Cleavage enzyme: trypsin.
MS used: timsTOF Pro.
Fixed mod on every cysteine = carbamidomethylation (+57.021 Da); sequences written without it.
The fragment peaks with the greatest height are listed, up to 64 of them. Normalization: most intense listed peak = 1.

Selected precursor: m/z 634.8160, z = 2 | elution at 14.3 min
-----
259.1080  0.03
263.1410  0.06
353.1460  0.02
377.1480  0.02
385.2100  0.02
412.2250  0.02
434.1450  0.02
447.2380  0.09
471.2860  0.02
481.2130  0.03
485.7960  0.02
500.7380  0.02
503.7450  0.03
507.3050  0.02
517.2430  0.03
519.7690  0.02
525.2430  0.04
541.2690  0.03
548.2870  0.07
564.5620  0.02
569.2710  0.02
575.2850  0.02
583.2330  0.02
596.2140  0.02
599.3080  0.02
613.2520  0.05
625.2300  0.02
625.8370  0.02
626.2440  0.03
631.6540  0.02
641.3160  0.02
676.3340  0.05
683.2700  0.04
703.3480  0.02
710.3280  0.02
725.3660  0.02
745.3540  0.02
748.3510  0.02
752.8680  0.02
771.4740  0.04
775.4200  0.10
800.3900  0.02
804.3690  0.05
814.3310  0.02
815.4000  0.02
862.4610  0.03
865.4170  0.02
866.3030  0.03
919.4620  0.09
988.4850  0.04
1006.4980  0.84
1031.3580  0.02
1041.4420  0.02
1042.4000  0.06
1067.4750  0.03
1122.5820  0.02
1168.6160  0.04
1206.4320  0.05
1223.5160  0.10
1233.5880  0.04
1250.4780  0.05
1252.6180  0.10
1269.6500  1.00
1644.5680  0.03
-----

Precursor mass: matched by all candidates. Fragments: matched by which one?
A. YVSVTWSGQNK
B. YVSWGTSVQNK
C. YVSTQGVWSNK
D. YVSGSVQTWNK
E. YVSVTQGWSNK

Best fit: D

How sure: near certain
Assigned peaks:
ion	m/z
b2	263.14
y3	447.24
y9++	503.75
y4	548.29
b6-H2O	575.29
y5	676.33
b7-H2O	703.35
y6	775.42
y8	919.46
y9-H2O	988.49
y9	1006.50